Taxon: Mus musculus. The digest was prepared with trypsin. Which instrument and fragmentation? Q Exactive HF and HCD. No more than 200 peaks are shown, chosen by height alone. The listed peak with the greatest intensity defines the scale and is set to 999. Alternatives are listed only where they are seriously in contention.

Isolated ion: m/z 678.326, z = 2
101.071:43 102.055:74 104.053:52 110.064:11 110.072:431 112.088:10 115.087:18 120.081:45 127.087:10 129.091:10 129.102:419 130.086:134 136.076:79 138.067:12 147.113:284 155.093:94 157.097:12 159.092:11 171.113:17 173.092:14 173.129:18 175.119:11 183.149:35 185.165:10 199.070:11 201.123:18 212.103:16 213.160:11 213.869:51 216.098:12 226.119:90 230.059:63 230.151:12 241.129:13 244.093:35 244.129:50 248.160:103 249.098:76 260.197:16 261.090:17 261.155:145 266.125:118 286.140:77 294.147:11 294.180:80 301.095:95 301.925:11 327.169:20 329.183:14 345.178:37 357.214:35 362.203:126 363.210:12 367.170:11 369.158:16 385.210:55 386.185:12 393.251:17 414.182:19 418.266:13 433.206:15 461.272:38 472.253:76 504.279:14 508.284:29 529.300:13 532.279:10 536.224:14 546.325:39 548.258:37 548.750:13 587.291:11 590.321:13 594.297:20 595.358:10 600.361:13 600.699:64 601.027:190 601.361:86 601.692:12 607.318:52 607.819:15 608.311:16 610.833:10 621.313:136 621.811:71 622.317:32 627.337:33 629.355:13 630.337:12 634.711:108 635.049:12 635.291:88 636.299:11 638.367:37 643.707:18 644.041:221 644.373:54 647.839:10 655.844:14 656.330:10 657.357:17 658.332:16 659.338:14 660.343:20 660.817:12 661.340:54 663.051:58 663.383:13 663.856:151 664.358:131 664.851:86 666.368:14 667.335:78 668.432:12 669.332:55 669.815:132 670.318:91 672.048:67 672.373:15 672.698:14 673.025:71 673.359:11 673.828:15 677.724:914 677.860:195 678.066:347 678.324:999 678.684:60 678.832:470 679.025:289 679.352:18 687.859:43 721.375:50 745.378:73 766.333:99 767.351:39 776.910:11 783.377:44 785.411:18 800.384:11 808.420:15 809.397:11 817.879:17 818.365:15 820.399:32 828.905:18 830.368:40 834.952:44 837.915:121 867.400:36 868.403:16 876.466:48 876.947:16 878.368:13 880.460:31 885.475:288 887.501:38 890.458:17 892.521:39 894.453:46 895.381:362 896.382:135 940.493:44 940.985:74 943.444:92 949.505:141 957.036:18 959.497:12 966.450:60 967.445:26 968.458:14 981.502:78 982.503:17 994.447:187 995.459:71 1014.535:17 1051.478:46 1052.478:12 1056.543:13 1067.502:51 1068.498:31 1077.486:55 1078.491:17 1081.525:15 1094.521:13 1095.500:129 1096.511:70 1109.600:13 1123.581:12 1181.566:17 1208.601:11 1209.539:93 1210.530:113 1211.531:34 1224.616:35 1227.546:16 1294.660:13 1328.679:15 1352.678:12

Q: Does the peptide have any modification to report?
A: No modifications to list.

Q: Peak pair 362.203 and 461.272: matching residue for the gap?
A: The gap amounts to 99.069; the matching residue is valine (V) at residue mass 99.068.

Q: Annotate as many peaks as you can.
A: y1 +K 147.113 | y2 +N 261.155 | y3 +T 362.203 | y4 +V 461.272 | b4 536.224 | b5 +V 635.291 | b6 +M 766.333 | b7 +E 895.381 | b8 +V 994.447 | b9 +T 1095.500 | b9^2 548.258 | b10 +N 1209.539 | y1-H2O 129.102 | y1-NH3 130.086 | y2-NH3 244.129 | y3-NH3 345.178 | b9-H2O 1077.486 | a8 966.450 | a9 1067.502 | precursor-NH3^2 669.815 | precursor^2 678.324 | imm. E 102.055 | imm. M 104.053 | imm. R-NH3 112.088 | imm. F 120.081 | y3 isotope 363.210 | b5 isotope 636.299 | precursor-NH3^2 isotope 670.318 | b7 isotope 896.382 | b8 isotope 995.459 | a9 isotope 1068.498 | b9-H2O isotope 1078.491 | b9 isotope 1096.511

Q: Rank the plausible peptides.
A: RCEFVMEVTNK
How sure: secure
Further peaks fit a co-eluting peptide: HQTVQLPREGLDDQGLTK, charge 3, m/z 679.03; its peaks: y2 248.160 | b2 266.125 | b3 367.170 | y4 418.266 | y5 546.325 | b5 594.297 | y12 1328.679